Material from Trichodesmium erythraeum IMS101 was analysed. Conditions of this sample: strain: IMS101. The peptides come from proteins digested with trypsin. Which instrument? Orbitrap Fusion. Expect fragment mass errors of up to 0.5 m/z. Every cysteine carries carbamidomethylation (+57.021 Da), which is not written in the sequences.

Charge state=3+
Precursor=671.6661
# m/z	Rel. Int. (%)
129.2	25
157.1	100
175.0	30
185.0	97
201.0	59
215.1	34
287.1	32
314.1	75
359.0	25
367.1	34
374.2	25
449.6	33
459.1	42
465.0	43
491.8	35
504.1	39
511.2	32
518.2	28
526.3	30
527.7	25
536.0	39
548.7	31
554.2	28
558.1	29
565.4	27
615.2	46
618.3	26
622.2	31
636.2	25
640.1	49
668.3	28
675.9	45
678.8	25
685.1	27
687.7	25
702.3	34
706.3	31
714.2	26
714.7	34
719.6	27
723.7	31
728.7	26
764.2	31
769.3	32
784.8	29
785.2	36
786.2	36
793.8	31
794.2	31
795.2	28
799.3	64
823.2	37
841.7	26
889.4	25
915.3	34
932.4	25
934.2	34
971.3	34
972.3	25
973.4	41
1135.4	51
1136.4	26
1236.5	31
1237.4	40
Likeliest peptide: LAEIAAAHTYSEMNHAVGK
Certainty: 99%
Mods: none | Elemental formula: C87H137N25O28S | Intensity explained: 29% | Backbone bonds with an ion: 9 of 18 | Protein match: Alcohol dehydrogenase, zinc-binding (Tery_2910, Q110J6) | Protein positions: 290-308 | Species: Trichodesmium erythraeum | Neutral mass: 2011.976 Da
Peak annotations:
* 374.2 = y4
* 511.2 = y5
* 1135.4 = y10
* 1236.5 = y11
* 687.7 = y12++
* 794.2 = y15++
* 915.3 = y17++
* 185.0 = b2
* 314.1 = b3
* 640.1 = b7
* 934.2 = b18++
* 784.8 = y15-H2O++
* 157.1 = a2
* 714.2 = y13-NH3++ or y13-H2O++
* 1136.4 = y10 isotope